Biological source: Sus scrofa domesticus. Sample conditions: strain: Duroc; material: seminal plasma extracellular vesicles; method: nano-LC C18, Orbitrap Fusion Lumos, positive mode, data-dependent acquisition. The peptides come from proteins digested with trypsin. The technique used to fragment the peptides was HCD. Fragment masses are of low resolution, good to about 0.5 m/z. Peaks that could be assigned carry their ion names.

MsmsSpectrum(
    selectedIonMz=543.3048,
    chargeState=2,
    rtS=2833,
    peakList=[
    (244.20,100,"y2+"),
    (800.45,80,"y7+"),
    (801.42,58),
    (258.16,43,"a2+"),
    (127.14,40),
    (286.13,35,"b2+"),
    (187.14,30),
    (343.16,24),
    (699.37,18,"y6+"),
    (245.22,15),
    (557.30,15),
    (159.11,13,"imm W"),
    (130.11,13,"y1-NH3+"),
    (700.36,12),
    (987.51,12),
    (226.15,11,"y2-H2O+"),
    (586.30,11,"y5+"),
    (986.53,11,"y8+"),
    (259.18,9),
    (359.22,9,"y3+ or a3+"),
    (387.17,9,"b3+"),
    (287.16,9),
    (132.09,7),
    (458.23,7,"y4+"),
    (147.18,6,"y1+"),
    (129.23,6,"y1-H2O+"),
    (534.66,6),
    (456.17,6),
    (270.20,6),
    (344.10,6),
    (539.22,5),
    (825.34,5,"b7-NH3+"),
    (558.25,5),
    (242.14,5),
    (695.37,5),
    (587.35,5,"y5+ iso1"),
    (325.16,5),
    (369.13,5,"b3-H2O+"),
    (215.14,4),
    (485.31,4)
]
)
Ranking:
  VWTLQVDPK [99%]
Modifications: none | Formula: C51H80N12O14 | Monoisotopic mass: 1084.5917 Da | Precursor mass error: +3.1 ppm | Explained intensity: 57% | Measured neutral mass: 1084.595 Da